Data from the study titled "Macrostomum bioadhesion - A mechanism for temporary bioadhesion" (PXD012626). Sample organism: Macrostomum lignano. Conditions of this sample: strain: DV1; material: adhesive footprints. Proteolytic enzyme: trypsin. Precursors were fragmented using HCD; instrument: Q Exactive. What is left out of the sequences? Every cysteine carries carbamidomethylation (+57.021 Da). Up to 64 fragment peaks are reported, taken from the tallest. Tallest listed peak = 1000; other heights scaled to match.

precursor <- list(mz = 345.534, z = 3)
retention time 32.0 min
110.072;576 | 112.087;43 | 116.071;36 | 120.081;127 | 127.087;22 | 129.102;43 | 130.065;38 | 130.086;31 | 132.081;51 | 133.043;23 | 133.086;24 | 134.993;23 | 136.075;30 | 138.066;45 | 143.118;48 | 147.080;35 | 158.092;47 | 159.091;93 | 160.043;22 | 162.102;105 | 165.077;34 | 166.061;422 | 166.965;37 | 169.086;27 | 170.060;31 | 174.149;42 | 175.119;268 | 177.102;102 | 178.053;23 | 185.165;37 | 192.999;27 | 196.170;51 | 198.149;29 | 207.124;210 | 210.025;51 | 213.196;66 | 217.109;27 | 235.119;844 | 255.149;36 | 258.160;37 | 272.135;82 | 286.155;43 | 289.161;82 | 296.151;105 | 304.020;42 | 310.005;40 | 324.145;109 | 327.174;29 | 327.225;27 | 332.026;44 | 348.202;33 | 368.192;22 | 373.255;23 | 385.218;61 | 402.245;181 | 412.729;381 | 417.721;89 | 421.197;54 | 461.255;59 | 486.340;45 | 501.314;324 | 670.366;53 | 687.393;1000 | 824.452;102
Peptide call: IPHWVLNR
Estimated confidence: 99%
Alternatives: none found
Modified residues: none
Theoretical neutral mass: 1033.5821 Da
Share of listed intensity explained: 69%
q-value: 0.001
Precursor neutral mass: 1033.580 Da
Peak annotations: y1+ = 175.119, y2+ = 289.161, y3+ = 402.245, y4+ = 501.314, y5+ = 687.393, y6+ = 824.452, y6++ = 412.729, y7++ = 461.255, b3+ = 348.202, y1-NH3+ = 158.092, y2-NH3+ = 272.135, y3-NH3+ = 385.218, y5-NH3+ = 670.366, int PH-CO = 207.124, int PH = 235.119, int WV-CO = 258.160, int WV = 286.155, int HW-CO = 296.151, int HW = 324.145, int PHW = 421.197, imm. H = 110.072, imm. R-NH3 = 112.087, imm. W = 159.091